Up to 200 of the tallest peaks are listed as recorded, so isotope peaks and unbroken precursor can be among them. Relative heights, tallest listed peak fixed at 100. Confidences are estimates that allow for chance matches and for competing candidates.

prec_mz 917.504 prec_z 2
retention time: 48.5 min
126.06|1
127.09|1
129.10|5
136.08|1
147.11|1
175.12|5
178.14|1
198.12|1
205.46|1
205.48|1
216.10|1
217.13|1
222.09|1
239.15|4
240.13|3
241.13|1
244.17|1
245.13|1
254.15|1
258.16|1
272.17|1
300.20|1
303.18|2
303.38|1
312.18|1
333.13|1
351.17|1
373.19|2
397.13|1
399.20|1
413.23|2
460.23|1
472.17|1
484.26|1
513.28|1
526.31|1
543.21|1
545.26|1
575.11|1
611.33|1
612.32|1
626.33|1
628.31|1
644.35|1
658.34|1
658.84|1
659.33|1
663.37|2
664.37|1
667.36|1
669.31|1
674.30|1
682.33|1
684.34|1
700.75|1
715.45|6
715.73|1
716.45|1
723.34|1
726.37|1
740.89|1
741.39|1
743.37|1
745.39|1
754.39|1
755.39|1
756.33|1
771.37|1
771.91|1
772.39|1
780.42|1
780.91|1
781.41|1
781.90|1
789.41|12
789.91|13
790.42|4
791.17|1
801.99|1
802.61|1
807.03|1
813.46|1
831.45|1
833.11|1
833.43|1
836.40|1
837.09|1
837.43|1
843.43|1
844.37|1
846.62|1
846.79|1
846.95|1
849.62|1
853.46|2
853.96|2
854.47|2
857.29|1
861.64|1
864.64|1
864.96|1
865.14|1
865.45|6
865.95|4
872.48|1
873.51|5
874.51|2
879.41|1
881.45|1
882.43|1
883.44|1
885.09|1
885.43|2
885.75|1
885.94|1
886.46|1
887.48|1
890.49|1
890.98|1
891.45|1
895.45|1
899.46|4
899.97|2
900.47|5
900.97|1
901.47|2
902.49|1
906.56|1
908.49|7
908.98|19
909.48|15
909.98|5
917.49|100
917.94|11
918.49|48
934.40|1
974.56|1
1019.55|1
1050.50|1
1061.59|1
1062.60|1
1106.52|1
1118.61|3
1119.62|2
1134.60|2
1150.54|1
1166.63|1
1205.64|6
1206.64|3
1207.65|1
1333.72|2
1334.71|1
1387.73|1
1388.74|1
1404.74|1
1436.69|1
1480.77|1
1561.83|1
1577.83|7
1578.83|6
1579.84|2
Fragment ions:
175.12,y1
312.18,y2
413.23,y3
526.31,y4
663.37,y5
873.51,y7
974.56,y8
1061.59,y9
1118.61,y10
1205.64,y11
1333.72,y12
667.36,y12²⁺
1480.77,y13
740.89,y13²⁺
1577.83,y14
789.41,y14²⁺
853.46,y15²⁺
658.34,y12-H2O²⁺
658.84,y12-NH3²⁺
780.42,y14-H2O²⁺
780.91,y14-NH3²⁺
239.15,b2-H2O
240.13,b2-NH3
484.26,b4-NH3
611.33,b5-H2O
612.32,b5-NH3
755.39,b7-H2O
1404.74,b13-NH3
908.49,parent-H2O²⁺
908.98,parent-NH3²⁺
917.49,parent²⁺
216.10,internal-QS
217.13,internal-PF-CO
245.13,internal-PF
373.19,internal-PFQ
241.13,b2-NH3 13C
664.37,y5 13C
741.39,y13²⁺ 13C
781.41,y14-NH3²⁺ 13C
789.91,y14²⁺ 13C
790.42,y14²⁺ 13C2
853.96,y15²⁺ 13C
854.47,y15²⁺ 13C2
874.51,y7 13C
909.48,parent-NH3²⁺ 13C
909.98,parent-NH3²⁺ 13C2
1062.60,y9 13C
1119.62,y10 13C
1206.64,y11 13C
1207.65,y11 13C2
1334.71,y12 13C
1578.83,y14 13C
1579.84,y14 13C2
Candidate peptides:
1. QKPFQSGSTPLHLTHR, 0.90
Formula: C81H128N26O23
Monoisotopic mass: 1832.9646 Da
Backbone bonds with an ion: 14 of 15
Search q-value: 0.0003
Organism: Homo sapiens

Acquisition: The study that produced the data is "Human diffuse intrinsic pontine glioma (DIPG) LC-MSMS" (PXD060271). Organism: Homo sapiens. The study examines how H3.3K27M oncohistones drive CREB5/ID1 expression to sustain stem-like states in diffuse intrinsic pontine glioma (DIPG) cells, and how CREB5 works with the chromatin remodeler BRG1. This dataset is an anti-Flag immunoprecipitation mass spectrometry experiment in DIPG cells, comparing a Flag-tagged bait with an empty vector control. The proteins underwent trypsin digestion. Fragment spectra were generated by HCD and measured on Q Exactive HF.